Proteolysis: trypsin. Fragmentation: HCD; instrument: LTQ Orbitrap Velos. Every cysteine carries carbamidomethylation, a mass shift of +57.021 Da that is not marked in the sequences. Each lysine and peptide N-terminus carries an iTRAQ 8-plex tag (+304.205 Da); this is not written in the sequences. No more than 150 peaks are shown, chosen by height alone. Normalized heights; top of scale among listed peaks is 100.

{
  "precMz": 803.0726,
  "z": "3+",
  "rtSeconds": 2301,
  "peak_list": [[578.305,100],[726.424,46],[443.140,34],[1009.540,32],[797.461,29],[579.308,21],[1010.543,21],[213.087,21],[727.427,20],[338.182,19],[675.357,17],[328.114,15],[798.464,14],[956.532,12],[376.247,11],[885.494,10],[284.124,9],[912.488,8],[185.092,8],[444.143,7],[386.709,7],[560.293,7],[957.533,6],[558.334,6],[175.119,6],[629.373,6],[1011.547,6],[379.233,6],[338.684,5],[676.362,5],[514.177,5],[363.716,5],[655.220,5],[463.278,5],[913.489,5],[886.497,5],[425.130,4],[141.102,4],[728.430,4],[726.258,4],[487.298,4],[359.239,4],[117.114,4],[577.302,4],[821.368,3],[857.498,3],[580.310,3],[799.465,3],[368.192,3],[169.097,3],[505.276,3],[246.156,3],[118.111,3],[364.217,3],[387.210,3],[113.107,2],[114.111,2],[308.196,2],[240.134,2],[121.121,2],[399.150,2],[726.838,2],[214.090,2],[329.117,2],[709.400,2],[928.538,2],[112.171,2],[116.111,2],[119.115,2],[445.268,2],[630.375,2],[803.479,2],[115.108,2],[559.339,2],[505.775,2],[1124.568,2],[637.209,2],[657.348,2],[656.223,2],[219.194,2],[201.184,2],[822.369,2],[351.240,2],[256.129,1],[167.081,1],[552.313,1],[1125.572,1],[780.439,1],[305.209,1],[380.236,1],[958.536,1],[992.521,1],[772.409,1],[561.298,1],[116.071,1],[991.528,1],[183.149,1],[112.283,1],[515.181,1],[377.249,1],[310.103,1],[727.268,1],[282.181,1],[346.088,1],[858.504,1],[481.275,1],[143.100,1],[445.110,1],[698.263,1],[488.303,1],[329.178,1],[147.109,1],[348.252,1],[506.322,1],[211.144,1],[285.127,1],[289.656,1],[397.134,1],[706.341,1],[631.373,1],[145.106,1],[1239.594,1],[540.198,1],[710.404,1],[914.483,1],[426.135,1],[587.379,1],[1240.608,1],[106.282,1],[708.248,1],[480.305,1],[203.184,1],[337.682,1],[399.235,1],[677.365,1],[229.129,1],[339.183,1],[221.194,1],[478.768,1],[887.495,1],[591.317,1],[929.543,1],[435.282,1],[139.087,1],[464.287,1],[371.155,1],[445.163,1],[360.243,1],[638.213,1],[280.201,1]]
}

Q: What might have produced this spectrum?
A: ASDPPLAPDDDPDAPAAQLAR
Match probability: 99%

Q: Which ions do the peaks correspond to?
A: 175.119 [y1] | 246.156 [y2] | 359.239 [y3] | 487.298 [y4] | 558.334 [y5] | 629.373 [y6] | 726.424 [y7] | 363.716 [y7++] | 797.461 [y8] | 399.235 [y8++] | 912.488 [y9] | 1009.540 [y10] | 505.276 [y10++] | 1124.568 [y11] | 1239.594 [y12] | 376.247 [b1] | 463.278 [b2] | 578.305 [b3] | 675.357 [b4] | 772.409 [b5] | 885.494 [b6] | 956.532 [b7] | 229.129 [y2-NH3] | 709.400 [y7-NH3] | 780.439 [y8-NH3] | 991.528 [y10-H2O] | 992.521 [y10-NH3] | 445.268 [b2-H2O] | 560.293 [b3-H2O] | 657.348 [b4-H2O] | 348.252 [a1] | 435.282 [a2] | 857.498 [a6] | 928.538 [a7] | 141.102 [internal AP-CO] | 169.097 [internal AP] | 183.149 [internal PL-CO] | 185.092 [internal DP-CO] | 211.144 [internal PL] | 213.087 [internal DP] | 240.134 [internal APA] | 282.181 [internal PLA] | 284.124 [internal APD] | 308.196 [internal PPL] | 328.114 [internal PDD] | 346.088 [internal DDD] | 368.192 [internal PAAQ] | 379.233 [internal PPLA] | 399.150 [internal APDD] | 443.140 [internal PDDD] | 481.275 [internal PAAQL] | 540.198 [internal PDDDP] | 552.313 [internal PAAQLA] | 591.317 [internal PPLAPD] | 655.220 [internal PDDDPD] | 305.209 [tag ion] | 113.107 [reporter ion] | 114.111 [reporter ion] | 115.108 [reporter ion] | 116.111 [reporter ion] | 117.114 [reporter ion] | 118.111 [reporter ion] | 119.115 [reporter ion] | 121.121 [reporter ion] | 214.090 [internal DP iso1] | 285.127 [internal APD iso1] | 329.117 [internal PDD iso1] | 360.243 [y3 iso1] | 364.217 [y7++ iso1] | 377.249 [b1 iso1] | 380.236 [internal PPLA iso1] | 444.143 [internal PDDD iso1] | 464.287 [b2 iso1] | 488.303 [y4 iso1] | 505.775 [y10++ iso1] | 559.339 [y5 iso1] | 561.298 [b3-H2O iso1] | 579.308 [b3 iso1] | 580.310 [b3 iso2] | 630.375 [y6 iso1] | 631.373 [y6 iso2] | 656.223 [internal PDDDPD iso1] | 676.362 [b4 iso1] | 677.365 [b4 iso2] | 710.404 [y7-NH3 iso1] | 727.427 [y7 iso1] | 728.430 [y7 iso2] | 798.464 [y8 iso1] | 799.465 [y8 iso2] | 858.504 [a6 iso1] | 886.497 [b6 iso1] | 887.495 [b6 iso2] | 913.489 [y9 iso1] | 914.483 [y9 iso2] | 929.543 [a7 iso1] | 957.533 [b7 iso1] | 958.536 [b7 iso2] | 1010.543 [y10 iso1] | 1011.547 [y10 iso2] | 1125.572 [y11 iso1] | 1240.608 [y12 iso1]

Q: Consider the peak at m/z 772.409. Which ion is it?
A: Assignment for m/z 772.409: b5, i.e. the first 5 residues (ASDPP), charge 1+.